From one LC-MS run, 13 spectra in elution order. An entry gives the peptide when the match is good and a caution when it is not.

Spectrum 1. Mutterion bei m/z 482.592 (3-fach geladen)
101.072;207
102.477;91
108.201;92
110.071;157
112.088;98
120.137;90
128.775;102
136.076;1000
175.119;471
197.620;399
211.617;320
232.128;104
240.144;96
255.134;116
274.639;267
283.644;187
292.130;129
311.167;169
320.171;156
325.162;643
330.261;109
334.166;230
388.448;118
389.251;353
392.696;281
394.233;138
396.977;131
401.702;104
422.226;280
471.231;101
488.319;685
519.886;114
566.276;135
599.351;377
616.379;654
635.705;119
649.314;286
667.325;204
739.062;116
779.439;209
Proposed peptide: (cam)-RAHSGTYQVTLR
P(correct): 60%
Other possibilities: RAH(cam)SGTYQVTLR 10%
Peaks accounted for (top candidate): imm(Y) at 136.076, y4 at 488.319, y5 at 616.379, b6-H2O 2+ at 325.162, y1 at 175.119, y5-NH3 at 599.351, y3 at 389.251, b3 2+ at 211.617, b6-H2O at 649.314, b3 at 422.226, b5-H2O 2+ at 274.639, b6 2+ at 334.166, y6 at 779.439, imm(Q) at 101.072, b6 at 667.325, b5 2+ at 283.644, imm(H) at 110.071, a3 at 394.233, b5 at 566.276, int YQ at 292.130, b4 2+ at 255.134, imm(R-NH3) at 112.088

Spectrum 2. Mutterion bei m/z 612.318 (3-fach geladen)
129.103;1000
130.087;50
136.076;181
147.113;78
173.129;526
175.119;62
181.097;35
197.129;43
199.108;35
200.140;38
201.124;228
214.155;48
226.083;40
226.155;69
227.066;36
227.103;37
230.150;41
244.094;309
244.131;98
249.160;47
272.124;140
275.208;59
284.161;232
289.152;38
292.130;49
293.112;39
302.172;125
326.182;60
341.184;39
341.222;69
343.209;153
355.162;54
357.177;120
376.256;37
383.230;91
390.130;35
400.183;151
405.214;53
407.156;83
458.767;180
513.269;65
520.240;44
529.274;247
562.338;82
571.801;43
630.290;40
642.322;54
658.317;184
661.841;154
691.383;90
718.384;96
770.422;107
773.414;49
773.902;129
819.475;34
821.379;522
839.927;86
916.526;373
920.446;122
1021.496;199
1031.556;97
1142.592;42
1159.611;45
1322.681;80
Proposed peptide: (cam)-VDQLYQDPKEWTKK
P(correct): 85%
Other possibilities: none found
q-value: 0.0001
Residues the ladder does not order: none
Peaks accounted for: a1 at 129.103, y7 at 916.526, int DQ at 244.094, b5-H2O at 658.317, imm(Y) at 136.076, y7 2+ at 458.767, y10 2+ at 661.841, b3 at 400.183, b2 at 272.124, y12-NH3 2+ at 773.902, int DQL at 357.177, int PKEWTK at 770.422, a2 at 244.131, y8 at 1031.556, y11 2+ at 718.384, y5 at 691.383, y13 2+ at 839.927, int YQD at 407.156, y4 at 562.338, y10 at 1322.681, y1 at 147.113, int PK at 226.155, b4 at 513.269, y2 at 275.208, int PKEWT at 642.322, int QLY at 405.214, y1-NH3 at 130.087, int YQ at 292.130, y12-H2O 2+ at 773.414, y9 at 1159.611, int DQLY at 520.240, y9-NH3 2+ at 571.801, y9-NH3 at 1142.592, int TK at 230.150, int DPK at 341.184, y3 at 376.256, y6 at 819.475

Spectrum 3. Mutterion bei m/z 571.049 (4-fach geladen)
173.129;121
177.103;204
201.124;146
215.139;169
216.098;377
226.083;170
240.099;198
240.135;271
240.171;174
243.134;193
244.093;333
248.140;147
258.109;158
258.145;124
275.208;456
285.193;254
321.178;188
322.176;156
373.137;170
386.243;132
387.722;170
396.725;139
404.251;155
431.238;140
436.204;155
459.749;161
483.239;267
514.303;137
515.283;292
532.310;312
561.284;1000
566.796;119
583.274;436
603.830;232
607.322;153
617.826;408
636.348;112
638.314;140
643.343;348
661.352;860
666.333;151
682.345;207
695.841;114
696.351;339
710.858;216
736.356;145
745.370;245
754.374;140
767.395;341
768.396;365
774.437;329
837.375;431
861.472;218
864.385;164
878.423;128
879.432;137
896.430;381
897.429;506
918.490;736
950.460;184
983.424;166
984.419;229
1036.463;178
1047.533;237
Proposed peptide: (cam)-VKLEQHVDDLEGSLEQEKK
P(correct): 70%
Other possibilities: none found
Peaks accounted for: b9 2+ at 561.284, y5 at 661.352, y8 at 918.490, y2 at 275.208, b10 2+ at 617.826, y5-H2O at 643.343, y6 at 774.437, y4 at 532.310, y4-NH3 at 515.283, b2 at 285.193, y13 2+ at 745.370, y9 at 1047.533, y7 at 861.472, b12 2+ at 710.858, b11 2+ at 682.345, int EQ-H2O at 240.099, int LE at 243.134, y6 2+ at 387.722, int LE-CO at 215.139, y8 2+ at 459.749, int EQ at 258.109, y5-H2O 2+ at 322.176, y3 at 404.251, y17 3+ at 666.333, int SL at 201.124, b13 2+ at 754.374, y7 2+ at 431.238, b6 2+ at 396.725, y4-H2O at 514.303, y3-H2O at 386.243, y4-NH3 2+ at 258.145, int SL-CO at 173.129, precursor-NH3 4+ at 566.796, y12 2+ at 695.841

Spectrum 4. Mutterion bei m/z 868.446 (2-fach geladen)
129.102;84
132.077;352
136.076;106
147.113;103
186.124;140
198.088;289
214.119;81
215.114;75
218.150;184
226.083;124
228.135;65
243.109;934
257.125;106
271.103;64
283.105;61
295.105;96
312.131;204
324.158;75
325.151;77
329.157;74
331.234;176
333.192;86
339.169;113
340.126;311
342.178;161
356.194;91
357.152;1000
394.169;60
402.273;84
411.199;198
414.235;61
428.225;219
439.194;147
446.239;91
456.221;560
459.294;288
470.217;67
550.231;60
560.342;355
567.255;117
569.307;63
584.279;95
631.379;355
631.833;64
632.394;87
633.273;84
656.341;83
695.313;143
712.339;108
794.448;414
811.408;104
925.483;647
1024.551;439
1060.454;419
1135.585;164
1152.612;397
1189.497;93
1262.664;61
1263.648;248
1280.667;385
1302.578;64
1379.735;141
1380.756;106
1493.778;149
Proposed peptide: no confident match

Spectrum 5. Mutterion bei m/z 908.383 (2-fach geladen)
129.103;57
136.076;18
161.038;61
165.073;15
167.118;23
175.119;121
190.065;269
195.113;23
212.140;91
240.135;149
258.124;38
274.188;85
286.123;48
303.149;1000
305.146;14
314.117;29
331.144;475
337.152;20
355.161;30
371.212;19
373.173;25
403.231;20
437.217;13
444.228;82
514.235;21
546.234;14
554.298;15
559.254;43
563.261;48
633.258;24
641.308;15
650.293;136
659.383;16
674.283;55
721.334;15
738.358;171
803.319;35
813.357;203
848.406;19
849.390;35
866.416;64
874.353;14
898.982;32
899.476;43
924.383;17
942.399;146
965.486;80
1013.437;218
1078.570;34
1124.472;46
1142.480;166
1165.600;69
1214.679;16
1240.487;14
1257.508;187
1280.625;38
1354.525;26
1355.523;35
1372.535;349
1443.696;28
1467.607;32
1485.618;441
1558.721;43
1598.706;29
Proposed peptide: (cam)-C(cam)LLDDEAEYSC(cam)EVR
P(correct): 70%
Other possibilities: none found
Peaks accounted for: a2 at 303.149, b2 at 331.144, y12 at 1485.618, y11 at 1372.535, a1 at 190.065, y8 at 1013.437, y6 at 813.357, y10 at 1257.508, y9 at 1142.480, y7 at 942.399, y5 at 650.293, y1 at 175.119, y2 at 274.188, b3 at 444.228, b5 at 674.283, y4 at 563.261, y9-H2O at 1124.472, b4 at 559.254, y11-H2O 13C at 1355.523, b6 at 803.319, y12-H2O at 1467.607, y13 at 1598.706, y11-H2O at 1354.525, y3 at 403.231, imm(Y) at 136.076, y7-H2O at 924.383, y4-NH3 at 546.234, y10-NH3 at 1240.487

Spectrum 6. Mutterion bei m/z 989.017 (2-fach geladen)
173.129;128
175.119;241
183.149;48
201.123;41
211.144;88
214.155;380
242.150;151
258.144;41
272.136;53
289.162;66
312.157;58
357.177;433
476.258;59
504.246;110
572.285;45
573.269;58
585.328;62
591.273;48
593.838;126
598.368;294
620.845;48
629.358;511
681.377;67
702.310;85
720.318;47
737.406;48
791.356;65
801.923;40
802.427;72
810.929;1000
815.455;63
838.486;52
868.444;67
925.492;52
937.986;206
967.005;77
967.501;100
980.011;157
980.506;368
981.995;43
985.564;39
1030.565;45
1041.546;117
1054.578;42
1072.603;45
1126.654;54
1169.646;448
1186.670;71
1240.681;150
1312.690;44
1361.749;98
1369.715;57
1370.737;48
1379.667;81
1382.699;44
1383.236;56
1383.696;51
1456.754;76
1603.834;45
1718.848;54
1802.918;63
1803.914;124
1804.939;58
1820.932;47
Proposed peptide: (cam)-ALDFSEAPSFTRPLVNR
P(correct): 70%
Other possibilities: none found
Peaks accounted for: y14 2+ at 810.929, y11 2+ at 629.358, y10-NH3 at 1169.646, b3 at 357.177, a2 at 214.155, precursor-NH3 2+ at 980.506, y5 at 598.368, y1 at 175.119, precursor-H2O 2+ at 980.011, b2 at 242.150, y11-NH3 at 1240.681, y10 2+ at 593.838, b16 13C at 1803.914, b4 at 504.246, int PL at 211.144, b6-H2O at 702.310, b12 at 1379.667, y13-NH3 at 1456.754, y14-H2O 2+ 13C at 802.427, y10 at 1186.670, y15 2+ at 868.444, y2 at 289.162, b7 at 791.356, b16 at 1802.918, y10-NH3 2+ at 585.328, b5-H2O at 573.269, y12-NH3 at 1369.715, y15-NH3 at 1718.848, y2-NH3 at 272.136, y7-NH3 at 838.486, y11-NH3 2+ at 620.845, int PL-CO at 183.149, b5 at 591.273, b6 at 720.318, y14-NH3 at 1603.834, y14-H2O 2+ at 801.923, y8-NH3 at 985.564

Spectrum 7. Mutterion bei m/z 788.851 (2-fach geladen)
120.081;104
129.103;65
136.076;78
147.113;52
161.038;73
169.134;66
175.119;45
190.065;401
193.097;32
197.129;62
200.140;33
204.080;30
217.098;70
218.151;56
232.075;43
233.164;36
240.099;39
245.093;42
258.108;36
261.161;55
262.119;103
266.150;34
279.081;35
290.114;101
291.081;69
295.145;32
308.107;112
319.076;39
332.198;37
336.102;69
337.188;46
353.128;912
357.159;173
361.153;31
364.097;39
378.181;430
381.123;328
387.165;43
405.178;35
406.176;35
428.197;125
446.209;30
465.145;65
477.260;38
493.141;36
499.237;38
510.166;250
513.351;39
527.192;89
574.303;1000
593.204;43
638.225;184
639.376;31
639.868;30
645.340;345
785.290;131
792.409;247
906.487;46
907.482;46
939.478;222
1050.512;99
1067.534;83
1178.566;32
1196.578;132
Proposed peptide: (cam)-C(cam)YEQFFAPVC(cam)AK
P(correct): 60%
Other possibilities: none found
Peaks accounted for: y5 at 574.303, a2 at 353.128, y3 at 378.181, a1 at 190.065, y6 at 645.340, b2 at 381.123, b3 at 510.166, y7 at 792.409, y8 at 939.478, b4 at 638.225, int PVC(cam) at 357.159, y10 at 1196.578, b5 at 785.290, int APVC(cam) at 428.197, imm(F) at 120.081, y9-NH3 at 1050.512, y9 at 1067.534, imm(Y) at 136.076, int PV-CO at 169.134, y1-H2O at 129.103, int PV at 197.129, y2 at 218.151, y1 at 147.113, int C(cam)A at 232.075, int EQF-H2O at 387.165, int EQ-H2O at 240.099, int EQ at 258.108, int EQF at 405.178, y2-H2O at 200.140, y10-H2O at 1178.566, int FF at 295.145, y3-NH3 at 361.153, int C(cam)A-CO at 204.080

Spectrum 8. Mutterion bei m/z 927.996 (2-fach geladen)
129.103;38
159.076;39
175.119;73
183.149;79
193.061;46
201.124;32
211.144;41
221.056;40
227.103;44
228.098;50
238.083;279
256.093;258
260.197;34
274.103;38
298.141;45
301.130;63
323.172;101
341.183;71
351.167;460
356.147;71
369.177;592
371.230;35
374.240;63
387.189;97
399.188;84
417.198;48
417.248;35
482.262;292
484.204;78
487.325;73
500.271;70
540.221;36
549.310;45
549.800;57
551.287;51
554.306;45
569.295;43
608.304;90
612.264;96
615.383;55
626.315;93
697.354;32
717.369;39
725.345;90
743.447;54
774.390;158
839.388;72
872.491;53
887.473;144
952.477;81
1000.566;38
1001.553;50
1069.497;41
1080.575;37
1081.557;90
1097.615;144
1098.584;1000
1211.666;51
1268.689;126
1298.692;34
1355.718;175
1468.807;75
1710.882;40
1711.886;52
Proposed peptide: (cam)-ESLLSGIPEEQQLNLK
P(correct): 60%
Other possibilities: E(cam)SLLSGIPEEQQLNLK 5%
Peaks accounted for (top candidate): y9 at 1098.584, b3-H2O at 369.177, b4-H2O at 482.262, b2-H2O at 256.093, y12 at 1355.718, y11 at 1268.689, b3 at 387.189, int PEEQQ at 612.264, b6-H2O at 626.315, y9-NH3 at 1081.557, int PEEQQL at 725.345, int IP-CO at 183.149, int PEEQ at 484.204, y13 at 1468.807, y4 at 487.325, int PEE at 356.147, b4 at 500.271, y3 at 374.240, y9 2+ at 549.800, y5 at 615.383, y6 at 743.447, y7 at 872.491, y10 at 1211.666, int PE at 227.103, b5-H2O at 569.295, int IP at 211.144, a1 at 159.076, y1-H2O at 129.103, b2 at 274.103, y9-H2O at 1080.575, int LLSG at 371.230, y2 at 260.197, int SL at 201.124

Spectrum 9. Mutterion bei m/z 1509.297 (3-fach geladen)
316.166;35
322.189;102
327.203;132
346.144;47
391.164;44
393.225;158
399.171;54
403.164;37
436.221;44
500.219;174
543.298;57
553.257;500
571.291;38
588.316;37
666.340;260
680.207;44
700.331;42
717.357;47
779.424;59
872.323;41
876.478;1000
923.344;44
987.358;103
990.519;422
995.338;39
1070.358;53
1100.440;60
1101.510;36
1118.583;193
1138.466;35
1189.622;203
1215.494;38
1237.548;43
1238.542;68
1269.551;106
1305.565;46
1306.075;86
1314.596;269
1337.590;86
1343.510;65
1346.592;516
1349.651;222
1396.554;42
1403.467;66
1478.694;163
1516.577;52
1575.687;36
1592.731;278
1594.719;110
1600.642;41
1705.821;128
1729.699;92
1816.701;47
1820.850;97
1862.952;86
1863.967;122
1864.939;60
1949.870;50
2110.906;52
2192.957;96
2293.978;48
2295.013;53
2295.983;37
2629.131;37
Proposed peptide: no confident match

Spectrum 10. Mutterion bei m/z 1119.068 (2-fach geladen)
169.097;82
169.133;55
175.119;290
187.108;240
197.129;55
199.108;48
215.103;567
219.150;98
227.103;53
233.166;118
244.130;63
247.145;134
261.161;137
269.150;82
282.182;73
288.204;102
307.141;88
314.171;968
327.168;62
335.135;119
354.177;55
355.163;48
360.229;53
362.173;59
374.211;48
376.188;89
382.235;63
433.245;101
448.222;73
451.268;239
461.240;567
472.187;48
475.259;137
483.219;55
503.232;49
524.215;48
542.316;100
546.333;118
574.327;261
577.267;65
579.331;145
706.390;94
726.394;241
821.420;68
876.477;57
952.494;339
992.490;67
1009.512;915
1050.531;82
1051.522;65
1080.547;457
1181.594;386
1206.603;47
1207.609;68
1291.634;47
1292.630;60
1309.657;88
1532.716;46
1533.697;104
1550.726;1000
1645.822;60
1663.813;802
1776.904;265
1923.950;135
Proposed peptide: DVVFLID(-h2o)GSQTAGPEFQYIR
P(correct): 80%
Other possibilities: DVVFLIDGS(-h2o)QTAGPEFQYIR 10%
Peaks accounted for (top candidate): y14 at 1550.726, b3 at 314.171, y8 at 1009.512, y15 at 1663.813, b2 at 215.103, b4 at 461.240, y9 at 1080.547, y10 at 1181.594, y7 at 952.494, y1 at 175.119, y16 at 1776.904, b5 at 574.327, y5 at 726.394, a2 at 187.108, y3 at 451.268, y4 at 579.331, int FL at 261.161, y17 at 1923.950, int VF at 247.145, int FL-CO at 233.166, a5 at 546.333, y14-NH3 at 1533.697, y2 at 288.204, a4 at 433.245, int VF-CO at 219.150, y11 at 1309.657, y8-NH3 at 992.490, int TAGP at 327.168, y11-NH3 at 1292.630, int VFL at 360.229, int PE at 227.103, int PE-CO at 199.108, int ID(-h2o)GS at 355.163, y11-H2O at 1291.634, y14-H2O at 1532.716

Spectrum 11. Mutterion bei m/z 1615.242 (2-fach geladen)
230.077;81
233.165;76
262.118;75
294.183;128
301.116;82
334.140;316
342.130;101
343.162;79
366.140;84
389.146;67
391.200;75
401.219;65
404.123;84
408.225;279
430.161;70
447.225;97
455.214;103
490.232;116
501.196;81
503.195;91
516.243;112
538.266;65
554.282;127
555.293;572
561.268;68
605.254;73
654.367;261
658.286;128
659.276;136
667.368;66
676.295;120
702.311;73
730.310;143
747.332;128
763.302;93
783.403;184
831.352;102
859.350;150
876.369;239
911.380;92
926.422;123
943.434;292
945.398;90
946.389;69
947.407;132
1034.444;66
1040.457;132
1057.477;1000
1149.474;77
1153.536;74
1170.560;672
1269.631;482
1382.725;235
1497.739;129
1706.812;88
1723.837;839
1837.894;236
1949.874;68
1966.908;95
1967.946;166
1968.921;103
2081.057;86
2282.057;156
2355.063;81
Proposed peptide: ADFINDAEASDLENPEDIVINC(cam)EVFNFK picked at isotope +1
P(correct): 99%
Other possibilities: none found
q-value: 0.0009
Residues the ladder does not order: A1-F3, P15-E16, F27-K28
Peaks accounted for: y8 at 1057.477, y14 at 1723.837, y9 at 1170.560, y4 at 555.293, y10 at 1269.631, b3 at 334.140, y7 at 943.434, y3 at 408.225, y5 at 654.367, b8 at 876.369, y15 at 1837.894, y11 at 1382.725, y6 at 783.403, y19 at 2282.057, b8-NH3 at 859.350, b7-NH3 at 730.310, b6-NH3 at 659.276, b9 at 947.407, y8-NH3 at 1040.457, y12 at 1497.739, b6-H2O at 658.286, y2 at 294.183, b7 at 747.332, int PEDIV at 554.282, b6 at 676.295, int DFIN at 490.232, int PEDI at 455.214, int PED at 342.130, b4 at 447.225, y16 at 1966.908, int NC(cam)EV at 503.195, y14-NH3 at 1706.812, int NC(cam)E at 404.123, int NDA at 301.116, int ND at 230.077, int IND at 343.162, b11 at 1149.474, int FN at 262.118, y3-NH3 at 391.200, y9-NH3 at 1153.536, int NDAE at 430.161, b5 at 561.268, y16-NH3 at 1949.874, int C(cam)EV at 389.146, int PEDIVI at 667.368, b10 at 1034.444, y4-NH3 at 538.266

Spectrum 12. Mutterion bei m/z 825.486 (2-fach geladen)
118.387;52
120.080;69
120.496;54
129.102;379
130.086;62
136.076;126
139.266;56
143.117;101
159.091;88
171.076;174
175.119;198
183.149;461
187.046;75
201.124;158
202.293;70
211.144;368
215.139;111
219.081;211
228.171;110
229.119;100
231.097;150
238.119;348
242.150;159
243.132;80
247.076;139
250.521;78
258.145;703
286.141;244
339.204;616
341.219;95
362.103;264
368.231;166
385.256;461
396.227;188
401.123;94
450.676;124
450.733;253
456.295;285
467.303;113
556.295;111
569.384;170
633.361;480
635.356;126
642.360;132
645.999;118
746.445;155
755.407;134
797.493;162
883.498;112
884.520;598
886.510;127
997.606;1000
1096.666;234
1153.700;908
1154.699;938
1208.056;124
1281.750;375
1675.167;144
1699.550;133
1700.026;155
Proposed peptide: ASPLQGVLSS(fo)LLAPLR
P(correct): 85%
Other possibilities: none found
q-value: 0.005
Residues the ladder does not order: A1-S2, P3-L4, S10-L11, P14-L15
Peaks accounted for: y9 at 997.606, y11 13C at 1154.699, y11 at 1153.700, int PLQ at 339.204, y8 at 884.520, y3 at 385.256, y12 at 1281.750, b3-H2O at 238.119, y4 at 456.295, y10 at 1096.666, y1 at 175.119, int PLQG at 396.227, y5 at 569.384, y3-NH3 at 368.231, y7 at 797.493, y14 2+ at 746.445, b7-H2O at 635.356

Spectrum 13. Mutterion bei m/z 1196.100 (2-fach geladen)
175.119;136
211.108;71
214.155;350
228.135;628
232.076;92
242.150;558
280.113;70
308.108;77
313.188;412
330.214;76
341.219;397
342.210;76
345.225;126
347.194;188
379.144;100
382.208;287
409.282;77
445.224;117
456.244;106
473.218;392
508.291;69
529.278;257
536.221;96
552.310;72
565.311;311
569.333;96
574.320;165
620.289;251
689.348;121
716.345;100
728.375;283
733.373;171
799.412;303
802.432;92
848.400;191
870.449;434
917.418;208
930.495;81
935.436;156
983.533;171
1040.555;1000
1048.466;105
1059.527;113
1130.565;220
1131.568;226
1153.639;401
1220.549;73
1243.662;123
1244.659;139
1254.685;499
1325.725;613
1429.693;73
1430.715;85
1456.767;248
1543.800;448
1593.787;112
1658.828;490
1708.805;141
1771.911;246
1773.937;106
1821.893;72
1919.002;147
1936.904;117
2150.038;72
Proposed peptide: (cam)-LAAC(cam)FLDSMATLGLAAYGYGIR
P(correct): 75%
Other possibilities: none found
Peaks accounted for: y10 at 1040.555, y13 at 1325.725, b2 at 242.150, y12 at 1254.685, y16 at 1658.828, y15 at 1543.800, y8 at 870.449, b3 at 313.188, y11 at 1153.639, b4 at 473.218, a2 at 214.155, y5 at 565.311, y7 at 799.412, y6 at 728.375, b5 at 620.289, y14 at 1456.767, y17 at 1771.911, b8-H2O at 917.418, b7 at 848.400, b6 at 733.373, y9 at 983.533, b8 at 935.436, y1 at 175.119, y3 at 345.225, a4 at 445.224, b9-H2O at 1048.466, int AC(cam)F at 379.144, int C(cam)FLD at 536.221, int AC(cam) at 232.076, int C(cam)F at 308.108, b11-H2O at 1220.549, y20 at 2150.038, int C(cam)F-CO at 280.113, y4 at 508.291

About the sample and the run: Source organism: Sus scrofa domesticus. The sample: material: decellularized heart extracellular matrix hydrogel. Protein digestion was performed with trypsin. Instrument: Q Exactive HF (fragmentation by HCD).